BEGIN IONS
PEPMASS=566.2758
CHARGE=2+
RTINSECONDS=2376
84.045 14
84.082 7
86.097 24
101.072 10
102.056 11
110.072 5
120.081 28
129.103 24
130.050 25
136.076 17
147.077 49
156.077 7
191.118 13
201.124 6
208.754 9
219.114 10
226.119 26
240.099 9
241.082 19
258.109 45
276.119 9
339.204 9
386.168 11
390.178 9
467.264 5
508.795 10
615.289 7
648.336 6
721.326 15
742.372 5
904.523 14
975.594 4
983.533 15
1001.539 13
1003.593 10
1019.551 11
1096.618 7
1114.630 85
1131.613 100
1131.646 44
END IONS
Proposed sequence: FAGNPQLQEQ (0.99)
Modifications: none; Elemental formula: C49H74N14O17; Observed mass: 1130.537 Da
Peak assignments: [(147.077, "y1+"), (276.119, "y2+"), (742.372, "y6+"), (219.114, "b2+"), (390.178, "b4+"), (615.289, "b6+"), (130.050, "y1-NH3+"), (258.109, "y2-H2O+"), (386.168, "y3-H2O+"), (191.118, "a2+"), (339.204, "int(PQL)"), (467.264, "int(PQLQ)"), (84.045, "Imm-E-H2O"), (86.097, "Imm-L/I"), (101.072, "Imm-Q"), (102.056, "Imm-E"), (120.081, "Imm-F")]

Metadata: Material from Homo sapiens was analysed. Sample conditions: material: lung tumor tissue; clinical group: non-small cell lung carcinoma; extract: MHC class I immunoprecipitation (W6/32), eluted peptides. Enzyme field: none; sample not digested. MS/MS acquired on orbitrap.